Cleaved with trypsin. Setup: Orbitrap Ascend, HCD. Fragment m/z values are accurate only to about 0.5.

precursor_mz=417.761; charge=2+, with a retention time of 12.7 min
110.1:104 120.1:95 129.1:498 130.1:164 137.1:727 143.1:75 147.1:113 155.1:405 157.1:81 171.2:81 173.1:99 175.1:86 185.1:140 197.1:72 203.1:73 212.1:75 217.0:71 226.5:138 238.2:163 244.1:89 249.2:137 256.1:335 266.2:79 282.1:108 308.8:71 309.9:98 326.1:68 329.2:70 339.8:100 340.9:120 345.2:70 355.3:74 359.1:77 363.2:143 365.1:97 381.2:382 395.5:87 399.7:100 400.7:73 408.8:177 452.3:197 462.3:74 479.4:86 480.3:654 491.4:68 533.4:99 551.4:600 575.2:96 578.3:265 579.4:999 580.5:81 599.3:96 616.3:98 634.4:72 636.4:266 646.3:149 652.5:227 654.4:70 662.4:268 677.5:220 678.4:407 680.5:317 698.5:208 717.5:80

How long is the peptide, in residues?
7 residues in total.

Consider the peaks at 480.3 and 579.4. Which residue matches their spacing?
Here the gap is 99.1, a match for valine (V) with its residue mass of 99.1.

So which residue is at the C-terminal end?
K = lysine.

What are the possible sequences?
VR(+10)DVVTK(+8)
P(correct): 99%

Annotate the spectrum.
- y1-H2O, 137.1
- y1, 155.1
- a2 or y2-H2O, 238.2
- b2-NH3, 249.2
- y2, 256.1
- b2, 266.2
- y3, 355.3
- b3-H2O, 363.2
- b3, 381.2
- precursor-H2O 2+, 408.8
- a4, 452.3
- b4-H2O, 462.3
- b4, 480.3
- b5, 579.4
- b5 isotope, 580.5
- b6-H2O, 662.4
- b6, 680.5
- y6-H2O, 717.5

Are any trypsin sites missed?
The peptide contains none.